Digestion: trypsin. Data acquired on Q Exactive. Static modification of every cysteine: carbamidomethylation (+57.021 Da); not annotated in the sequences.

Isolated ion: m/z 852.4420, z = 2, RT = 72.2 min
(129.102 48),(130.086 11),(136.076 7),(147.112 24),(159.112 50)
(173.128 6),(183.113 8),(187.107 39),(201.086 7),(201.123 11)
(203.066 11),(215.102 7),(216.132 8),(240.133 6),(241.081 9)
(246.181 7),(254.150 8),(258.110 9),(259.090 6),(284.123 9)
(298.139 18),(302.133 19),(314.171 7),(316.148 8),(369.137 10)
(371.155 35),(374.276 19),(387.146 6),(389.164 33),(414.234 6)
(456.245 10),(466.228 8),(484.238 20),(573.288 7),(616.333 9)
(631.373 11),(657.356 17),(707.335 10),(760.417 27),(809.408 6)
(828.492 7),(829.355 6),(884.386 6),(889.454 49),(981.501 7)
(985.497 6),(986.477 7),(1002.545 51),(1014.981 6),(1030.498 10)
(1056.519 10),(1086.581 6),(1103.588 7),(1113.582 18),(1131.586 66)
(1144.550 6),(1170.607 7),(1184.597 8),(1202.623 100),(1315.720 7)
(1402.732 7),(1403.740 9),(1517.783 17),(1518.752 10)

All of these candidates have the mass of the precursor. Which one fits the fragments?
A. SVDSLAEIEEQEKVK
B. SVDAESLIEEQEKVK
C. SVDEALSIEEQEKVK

Option A. Compare the matched b and y ions: 16 for A, 11 for B and 11 for C.

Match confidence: secure, 99%
Assigned peaks: 1202.623 [y10], 1131.586 [y9], 1002.545 [y8], 159.112 [a2], 889.454 [y7], 129.102 [y1-H2O], 187.107 [b2], 371.155 [b4-H2O], 389.164 [b4], 760.417 [y6], 147.112 [y1], 484.238 [b5-H2O], 302.133 [b3], 374.276 [y3], 1113.582 [y9-H2O], 298.139 [internal DSL-H2O], 1517.783 [y13], 631.373 [y5], 201.123 [internal SL], 130.086 [y1-NH3], 203.066 [internal DS], 284.123 [b3-H2O], 241.081 [internal EE-H2O], 258.110 [internal EQ], 1403.740 [y12 isotope], 1184.597 [y10-H2O], 183.113 [internal SL-H2O], 316.148 [internal DSL], 573.288 [b6], 1315.720 [y11], 1402.732 [y12], 201.086 [internal AE], 314.171 [internal LAE], 215.102 [internal VD], 246.181 [y2], 173.128 [internal SL-CO], 259.090 [internal EE]